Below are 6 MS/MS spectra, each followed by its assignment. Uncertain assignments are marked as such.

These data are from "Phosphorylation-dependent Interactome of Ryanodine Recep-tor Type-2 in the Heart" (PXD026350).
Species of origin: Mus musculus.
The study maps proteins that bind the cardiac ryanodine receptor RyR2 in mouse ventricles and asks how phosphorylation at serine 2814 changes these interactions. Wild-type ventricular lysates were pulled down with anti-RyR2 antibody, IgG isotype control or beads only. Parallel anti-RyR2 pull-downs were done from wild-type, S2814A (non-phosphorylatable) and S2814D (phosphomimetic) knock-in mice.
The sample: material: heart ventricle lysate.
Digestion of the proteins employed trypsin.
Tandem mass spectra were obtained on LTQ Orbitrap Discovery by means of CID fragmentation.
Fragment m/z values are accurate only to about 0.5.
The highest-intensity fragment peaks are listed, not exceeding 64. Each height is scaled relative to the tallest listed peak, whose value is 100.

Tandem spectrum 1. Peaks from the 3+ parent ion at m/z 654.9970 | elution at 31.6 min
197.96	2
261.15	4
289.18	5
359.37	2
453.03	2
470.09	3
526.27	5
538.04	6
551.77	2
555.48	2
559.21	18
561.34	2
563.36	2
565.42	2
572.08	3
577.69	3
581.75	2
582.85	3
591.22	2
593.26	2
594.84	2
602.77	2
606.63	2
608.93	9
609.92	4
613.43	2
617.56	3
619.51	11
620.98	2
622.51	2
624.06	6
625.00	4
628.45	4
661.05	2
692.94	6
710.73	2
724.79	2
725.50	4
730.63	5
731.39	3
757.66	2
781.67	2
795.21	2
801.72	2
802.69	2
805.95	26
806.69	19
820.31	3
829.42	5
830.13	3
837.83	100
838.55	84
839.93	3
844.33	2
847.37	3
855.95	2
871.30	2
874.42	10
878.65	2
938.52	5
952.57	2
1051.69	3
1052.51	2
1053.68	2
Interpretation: [Carbamidomethyl]-C[Carbamidomethyl]APEM[Oxidation]HLIHAGKGEAIR (70%)
Fragment assignments:
* 837.83 = y15++
* 559.21 = y15+++
* 938.52 = y9
* 730.63 = y7
* 289.18 = b2
* 261.15 = a2
* 617.56 = b10++
* 1051.69 = y10
* 801.72 = y8
* 359.37 = y3
* 1052.51 = y10 isotope

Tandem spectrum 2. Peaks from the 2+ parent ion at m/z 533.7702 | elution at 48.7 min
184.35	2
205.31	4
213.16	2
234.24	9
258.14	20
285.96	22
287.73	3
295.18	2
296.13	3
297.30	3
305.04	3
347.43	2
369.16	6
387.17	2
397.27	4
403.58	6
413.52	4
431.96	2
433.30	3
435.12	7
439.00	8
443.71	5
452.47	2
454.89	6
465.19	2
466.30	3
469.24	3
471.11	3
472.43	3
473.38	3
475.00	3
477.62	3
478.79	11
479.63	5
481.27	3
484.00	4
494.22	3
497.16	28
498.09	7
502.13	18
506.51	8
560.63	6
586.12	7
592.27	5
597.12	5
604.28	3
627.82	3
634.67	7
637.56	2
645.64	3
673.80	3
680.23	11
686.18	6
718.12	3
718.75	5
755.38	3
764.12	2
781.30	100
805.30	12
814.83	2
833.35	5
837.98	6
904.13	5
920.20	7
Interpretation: none found

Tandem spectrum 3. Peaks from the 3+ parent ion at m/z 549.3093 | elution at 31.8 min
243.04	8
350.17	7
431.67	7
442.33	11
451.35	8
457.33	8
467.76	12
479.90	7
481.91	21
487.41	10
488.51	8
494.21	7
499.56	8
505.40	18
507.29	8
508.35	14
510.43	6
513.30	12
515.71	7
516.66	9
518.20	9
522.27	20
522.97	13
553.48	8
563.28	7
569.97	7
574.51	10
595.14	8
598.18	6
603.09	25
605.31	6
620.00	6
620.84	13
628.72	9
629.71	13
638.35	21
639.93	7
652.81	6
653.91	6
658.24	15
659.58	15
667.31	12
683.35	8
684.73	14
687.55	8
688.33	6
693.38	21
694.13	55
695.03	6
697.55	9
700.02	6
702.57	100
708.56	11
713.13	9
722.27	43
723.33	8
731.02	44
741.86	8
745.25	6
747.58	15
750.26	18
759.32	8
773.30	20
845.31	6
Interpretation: [Carbamidomethyl]-GQQQVFKGLNDKVK (65%)
Fragment assignments:
* 702.57 = y12++
* 638.35 = y11++
* 522.27 = b9++
* 773.30 = y7
* 750.26 = b13++
* 574.51 = y10++
* 451.35 = y8++
* 243.04 = b2
* 745.25 = b6
* 598.18 = b5

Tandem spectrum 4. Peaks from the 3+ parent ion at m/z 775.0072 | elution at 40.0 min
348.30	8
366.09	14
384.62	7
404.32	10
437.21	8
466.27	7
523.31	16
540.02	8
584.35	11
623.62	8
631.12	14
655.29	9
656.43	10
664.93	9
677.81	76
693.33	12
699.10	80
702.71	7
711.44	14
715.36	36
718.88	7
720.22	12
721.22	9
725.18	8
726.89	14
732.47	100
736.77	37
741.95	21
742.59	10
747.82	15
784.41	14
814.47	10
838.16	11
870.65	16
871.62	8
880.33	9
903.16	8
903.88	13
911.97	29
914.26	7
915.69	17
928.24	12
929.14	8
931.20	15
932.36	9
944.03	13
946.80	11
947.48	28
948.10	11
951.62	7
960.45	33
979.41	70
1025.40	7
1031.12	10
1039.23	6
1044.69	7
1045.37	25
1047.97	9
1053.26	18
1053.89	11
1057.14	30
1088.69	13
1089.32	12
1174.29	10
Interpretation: DLHAM[Oxidation]AEM[Dioxidation]MAENYHNIWAK (45%); DLHAM[Oxidation]AEMM[Dioxidation]AENYHNIWAK (40%)
Organism: Mus musculus
Fragment assignments (top candidate):
* 699.10 = y17+++
* 979.41 = y16++
* 736.77 = y18+++
* 960.45 = b16++
* 1045.37 = y8
* 1053.26 = b17++
* 523.31 = y8++
* 870.65 = y14++
* 931.20 = y7
* 366.09 = b3
* 631.12 = y5
* 784.41 = b7
* 944.03 = y15++
* 903.88 = b15++
* 1089.32 = b18++
* 404.32 = y3
* 1174.29 = y9
* 655.29 = b6
* 932.36 = y7 isotope
* 1047.97 = y17++
* 540.02 = b9++
* 437.21 = b4
* 384.62 = y6++
* 702.71 = b17+++
* 466.27 = y7++
* 914.26 = y7-NH3

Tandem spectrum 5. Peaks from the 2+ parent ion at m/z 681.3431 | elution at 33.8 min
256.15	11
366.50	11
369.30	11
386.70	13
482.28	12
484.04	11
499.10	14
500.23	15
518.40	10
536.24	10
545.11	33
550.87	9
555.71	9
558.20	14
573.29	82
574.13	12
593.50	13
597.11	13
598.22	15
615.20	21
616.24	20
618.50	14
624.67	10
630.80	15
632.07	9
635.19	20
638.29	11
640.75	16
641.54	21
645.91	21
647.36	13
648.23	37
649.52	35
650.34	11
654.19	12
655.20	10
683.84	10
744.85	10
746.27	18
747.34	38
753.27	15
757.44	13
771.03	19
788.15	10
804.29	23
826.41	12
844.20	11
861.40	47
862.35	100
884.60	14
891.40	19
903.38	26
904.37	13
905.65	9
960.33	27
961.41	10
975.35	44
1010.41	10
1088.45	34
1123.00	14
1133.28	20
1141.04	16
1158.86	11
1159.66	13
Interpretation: SEGQVDVEK[Carbamidomethyl]WK (55%); SEGQVDVEKWK[Carbamidomethyl] (15%)
Fragment assignments (top candidate):
* 573.29 = y9++
* 861.40 = y6
* 1088.45 = y8
* 545.11 = y8++
* 960.33 = y7
* 746.27 = y5
* 500.23 = y3-H2O
* 598.22 = b6-H2O
* 647.36 = y4
* 484.04 = b5-NH3
* 844.20 = b8
* 961.41 = y7 isotope
* 518.40 = y3

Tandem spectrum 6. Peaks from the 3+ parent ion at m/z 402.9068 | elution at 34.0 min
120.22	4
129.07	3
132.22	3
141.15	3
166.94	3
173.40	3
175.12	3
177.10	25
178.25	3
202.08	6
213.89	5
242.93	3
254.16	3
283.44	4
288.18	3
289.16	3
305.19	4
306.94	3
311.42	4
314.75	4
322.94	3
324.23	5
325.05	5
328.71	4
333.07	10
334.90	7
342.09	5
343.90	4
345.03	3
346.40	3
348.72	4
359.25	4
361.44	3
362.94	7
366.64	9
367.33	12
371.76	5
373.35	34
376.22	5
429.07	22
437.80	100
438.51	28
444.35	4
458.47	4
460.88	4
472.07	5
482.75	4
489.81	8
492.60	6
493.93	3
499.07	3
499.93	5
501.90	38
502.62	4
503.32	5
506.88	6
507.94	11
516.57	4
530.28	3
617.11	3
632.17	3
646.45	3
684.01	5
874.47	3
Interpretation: [Carbamidomethyl]-FKELSTLRR (70%)
Fragment assignments:
* 437.80 = y7++
* 501.90 = y8++
* 373.35 = y6++
* 177.10 = a1
* 429.07 = y7-H2O++ or y7-NH3++
* 507.94 = b8-H2O++
* 333.07 = b2
* 305.19 = a2
* 444.35 = y3
* 120.22 = imm F
* 175.12 = y1
* 874.47 = y7